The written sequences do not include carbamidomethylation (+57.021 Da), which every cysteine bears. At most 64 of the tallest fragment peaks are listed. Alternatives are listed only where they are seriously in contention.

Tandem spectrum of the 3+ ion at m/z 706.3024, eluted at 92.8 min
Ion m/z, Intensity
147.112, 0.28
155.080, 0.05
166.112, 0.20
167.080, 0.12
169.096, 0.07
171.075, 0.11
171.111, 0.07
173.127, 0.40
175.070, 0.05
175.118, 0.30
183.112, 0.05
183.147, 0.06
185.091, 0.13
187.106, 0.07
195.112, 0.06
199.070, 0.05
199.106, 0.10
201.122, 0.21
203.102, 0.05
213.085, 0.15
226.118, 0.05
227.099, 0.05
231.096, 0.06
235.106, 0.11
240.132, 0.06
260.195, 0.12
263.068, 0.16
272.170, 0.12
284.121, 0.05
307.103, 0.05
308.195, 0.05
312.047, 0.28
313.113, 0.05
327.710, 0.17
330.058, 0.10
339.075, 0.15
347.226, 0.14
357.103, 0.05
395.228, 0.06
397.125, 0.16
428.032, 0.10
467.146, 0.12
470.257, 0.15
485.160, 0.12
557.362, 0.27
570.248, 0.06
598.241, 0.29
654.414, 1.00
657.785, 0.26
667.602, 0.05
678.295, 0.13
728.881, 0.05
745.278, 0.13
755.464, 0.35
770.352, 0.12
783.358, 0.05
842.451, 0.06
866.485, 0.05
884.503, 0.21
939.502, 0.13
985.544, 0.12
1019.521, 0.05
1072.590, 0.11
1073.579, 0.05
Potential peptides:
1. AGS[Phospho]DGDIM[Oxidation]DSSTETPPISIK (confidence 95%)
Mods: phosphorylation on S3 and oxidation on M8
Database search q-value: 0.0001
Measured neutral mass: 2115.885 Da
Assigned peaks:
147.112: y1
260.195: y2
347.226: y3
557.362: y5
654.414: y6
327.710: y6++
755.464: y7
884.503: y8
985.544: y9
1072.590: y10
866.485: y8-H2O
313.113: b4-H3PO4
485.160: b6-H3PO4
598.241: b7-H3PO4
745.278: b8-H3PO4
308.195: int. PPI
395.228: int. PPIS

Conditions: Species listed for the study: Macaca mulatta and Rattus norvegicus. The sample was digested using trypsin. The instrument in this experiment was Q Exactive.